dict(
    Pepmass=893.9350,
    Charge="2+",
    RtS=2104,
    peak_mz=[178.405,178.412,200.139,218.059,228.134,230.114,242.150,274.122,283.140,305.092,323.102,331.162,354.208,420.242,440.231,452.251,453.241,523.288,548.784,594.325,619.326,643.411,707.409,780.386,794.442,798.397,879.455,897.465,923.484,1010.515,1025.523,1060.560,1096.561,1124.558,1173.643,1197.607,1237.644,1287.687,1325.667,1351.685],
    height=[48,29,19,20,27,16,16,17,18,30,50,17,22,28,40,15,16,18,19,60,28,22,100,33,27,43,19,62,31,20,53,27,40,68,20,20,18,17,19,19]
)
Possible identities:
  [+304.2071]-M[+15.9949]AAISESNINLC[+57.0215]GS: 99%
PTMs: a TMTpro tag on the N-terminus, oxidation on M1 and carbamidomethylation on C12 | Theoretical neutral mass: 1785.8562 Da | Precursor mass error: -0.4 ppm | Explained intensity: 48% | From protein: Transketolase (TKT, P29401) | Organism: Homo sapiens | Precursor neutral mass: 1785.855 Da | Cleavage: one end was not made by the enzyme | Residues whose order the peaks leave open: C12-S14
Peak annotations:
y3-H2O	305.092
y3	323.102
b1	452.251
b2	523.288
b3	594.325
b4-CH4SO	643.411
b4	707.409
b5	794.442
b6	923.484
b7	1010.515
b8-CH4SO	1060.560
a8	1096.561
b8	1124.558
b9-CH4SO	1173.643
b9	1237.644
b10-CH4SO	1287.687
b10	1351.685

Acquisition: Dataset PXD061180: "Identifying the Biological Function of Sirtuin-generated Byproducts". Derived from Homo sapiens. Digestion enzyme: trypsin. Tandem mass spectra were obtained on Orbitrap Fusion Lumos by means of HCD fragmentation.